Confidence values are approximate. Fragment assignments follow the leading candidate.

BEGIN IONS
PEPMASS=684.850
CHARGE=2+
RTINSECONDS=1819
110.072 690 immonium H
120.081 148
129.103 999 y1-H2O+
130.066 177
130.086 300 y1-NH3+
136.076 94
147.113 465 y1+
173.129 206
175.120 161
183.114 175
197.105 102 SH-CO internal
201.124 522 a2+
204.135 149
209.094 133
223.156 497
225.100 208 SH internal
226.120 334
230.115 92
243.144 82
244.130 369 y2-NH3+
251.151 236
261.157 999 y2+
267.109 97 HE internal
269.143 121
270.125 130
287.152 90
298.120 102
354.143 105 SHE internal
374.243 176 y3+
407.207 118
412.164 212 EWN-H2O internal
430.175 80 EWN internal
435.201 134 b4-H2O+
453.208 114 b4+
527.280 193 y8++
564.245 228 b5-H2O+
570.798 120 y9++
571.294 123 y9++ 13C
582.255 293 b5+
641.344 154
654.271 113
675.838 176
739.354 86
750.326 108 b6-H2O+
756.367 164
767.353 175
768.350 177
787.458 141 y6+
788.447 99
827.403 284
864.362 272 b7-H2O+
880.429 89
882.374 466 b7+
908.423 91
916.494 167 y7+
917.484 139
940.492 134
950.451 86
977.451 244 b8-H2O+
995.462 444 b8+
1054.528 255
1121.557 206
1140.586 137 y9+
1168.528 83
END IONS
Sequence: EVSHEWNLINK (confidence 99%)
Mods: none
Calculated monoisotopic mass: 1367.6834 Da
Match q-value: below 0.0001
Residues whose order the peaks leave open: E1-V2, W6-N7

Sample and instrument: Proteins were digested with trypsin. MS2 fragmentation method: HCD.